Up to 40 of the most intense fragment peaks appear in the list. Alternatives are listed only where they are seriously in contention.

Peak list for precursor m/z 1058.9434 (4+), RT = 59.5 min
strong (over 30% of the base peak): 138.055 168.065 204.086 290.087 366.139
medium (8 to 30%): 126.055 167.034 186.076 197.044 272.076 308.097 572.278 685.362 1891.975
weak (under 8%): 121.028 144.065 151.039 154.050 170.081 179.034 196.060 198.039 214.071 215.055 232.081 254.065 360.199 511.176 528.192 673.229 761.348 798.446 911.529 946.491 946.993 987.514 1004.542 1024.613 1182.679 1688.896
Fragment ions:
HexNAc fragment oxonium: 138.06
HexNAc fragment oxonium: 144.07
HexNAc-2H2O oxonium: 168.07
HexNAc-H2O oxonium: 186.08
HexNAc oxonium: 204.09
NeuGc-H2O oxonium: 290.09
NeuGc oxonium: 308.10
y3: 360.20
HexHexNAc oxonium: 366.14
Hex2HexNAc oxonium: 528.19
y5: 572.28
y6: 685.36
b8-NH3: 761.35
y7: 798.45
y8: 911.53
Y1²⁺: 946.49
Y1²⁺+i: 946.99
b10-NH3: 987.51
b10: 1004.54
y9: 1024.61
y11: 1182.68
Y0: 1688.90
Y1: 1891.98
Peptide: YTGN(+2543.85)ASALLILPDQGR (90%)
Mods: an N-glycan of composition HexNAc4Hex5NeuGc3 on N4; Molecular formula: C169H274N28O96; Intensity explained: 80%; Protein: Serine protease inhibitor A3K (Serpina3k, P07759); Position in protein: 267-282; Neutral mass: 4231.744 Da; Order not fixed by the main ion series: Y1-A5, S6-A7, P12-D13, Q14-R16

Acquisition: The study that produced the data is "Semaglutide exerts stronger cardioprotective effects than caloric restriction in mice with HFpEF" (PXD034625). Species of origin: Mus musculus. Recorded for this sample: material: blood plasma. Proteolysis: trypsin. Note that fragmentation was by HCD.